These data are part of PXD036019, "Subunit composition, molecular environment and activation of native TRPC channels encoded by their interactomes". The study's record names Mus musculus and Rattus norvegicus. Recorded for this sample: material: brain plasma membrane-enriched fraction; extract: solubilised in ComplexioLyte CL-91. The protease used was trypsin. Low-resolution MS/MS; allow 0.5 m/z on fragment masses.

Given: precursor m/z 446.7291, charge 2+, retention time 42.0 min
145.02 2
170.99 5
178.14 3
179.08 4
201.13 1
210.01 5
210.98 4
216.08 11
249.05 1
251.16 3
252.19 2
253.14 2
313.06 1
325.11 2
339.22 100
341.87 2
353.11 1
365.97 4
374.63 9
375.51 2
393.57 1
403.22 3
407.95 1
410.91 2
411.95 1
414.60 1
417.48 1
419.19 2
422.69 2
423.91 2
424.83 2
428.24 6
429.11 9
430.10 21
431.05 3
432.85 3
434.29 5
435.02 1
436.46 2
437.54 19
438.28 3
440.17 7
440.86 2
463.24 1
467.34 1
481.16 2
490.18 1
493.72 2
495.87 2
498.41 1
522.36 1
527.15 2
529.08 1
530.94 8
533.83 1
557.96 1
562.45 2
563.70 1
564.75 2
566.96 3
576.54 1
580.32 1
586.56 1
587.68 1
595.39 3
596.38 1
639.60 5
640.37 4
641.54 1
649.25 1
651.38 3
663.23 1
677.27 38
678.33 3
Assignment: SGAPS(fo)VLPH - strong, 90%
Precursor mass error: -1.5 ppm; Matched intensity: 53%; Cleavages seen: 4 of 8; Observed mass: 891.444 Da
Ion assignments:
145.02,b2
216.08,b3
253.14,y2
339.22,y6²⁺
374.63,y7²⁺
428.24,b5
437.54,precursor-H2O²⁺
677.27,y6
678.33,y6 13C